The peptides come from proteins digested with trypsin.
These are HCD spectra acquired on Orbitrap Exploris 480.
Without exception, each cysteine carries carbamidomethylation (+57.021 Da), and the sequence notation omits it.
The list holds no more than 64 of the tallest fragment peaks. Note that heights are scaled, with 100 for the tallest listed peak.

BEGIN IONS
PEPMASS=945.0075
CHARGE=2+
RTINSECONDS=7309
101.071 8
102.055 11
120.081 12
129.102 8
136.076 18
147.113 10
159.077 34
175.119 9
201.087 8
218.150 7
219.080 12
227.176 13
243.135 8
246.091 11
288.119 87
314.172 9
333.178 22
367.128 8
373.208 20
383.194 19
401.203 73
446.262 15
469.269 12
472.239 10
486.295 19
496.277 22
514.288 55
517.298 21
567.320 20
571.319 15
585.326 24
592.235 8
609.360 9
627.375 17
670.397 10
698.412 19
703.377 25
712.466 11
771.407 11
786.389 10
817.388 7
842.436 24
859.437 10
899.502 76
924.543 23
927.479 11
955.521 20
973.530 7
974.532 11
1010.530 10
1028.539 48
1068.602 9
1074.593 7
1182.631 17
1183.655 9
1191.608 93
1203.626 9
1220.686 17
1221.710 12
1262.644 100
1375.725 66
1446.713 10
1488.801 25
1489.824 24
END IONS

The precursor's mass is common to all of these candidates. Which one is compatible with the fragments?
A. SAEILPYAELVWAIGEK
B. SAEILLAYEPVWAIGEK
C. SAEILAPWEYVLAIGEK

B. Counting the matched b and y ions gives 11 for A, 17 for B and 11 for C.

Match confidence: very strong, 99%
Peak annotations: 1262.644 [y11], 1191.608 [y10], 288.119 [b3], 899.502 [y8], 401.203 [b4], 1375.725 [y12], 514.288 [b5], 1028.539 [y9], 159.077 [b2], 703.377 [y6], 1488.801 [y13], 496.277 [b5-H2O], 333.178 [y3], 517.298 [y5], 373.208 [a4], 486.295 [a5], 698.412 [b7], 383.194 [b4-H2O], 136.076 [Y immonium], 627.375 [b6], 446.262 [y4], 227.176 [internal IL], 102.055 [E immonium], 147.113 [y1], 1010.530 [y9-H2O], 609.360 [b6-H2O], 314.172 [internal AEI], 129.102 [y1-H2O], 243.135 [internal EI], 201.087 [internal AE]
Looks chimeric with: AM[+15.9949]VEFLNLIAAEPDIAR/2 at m/z 945.00, with 175.119 [y1], 219.080 [b2], 571.319 [y5], 842.436 [y8], 955.521 [y9], 1068.602 [y10]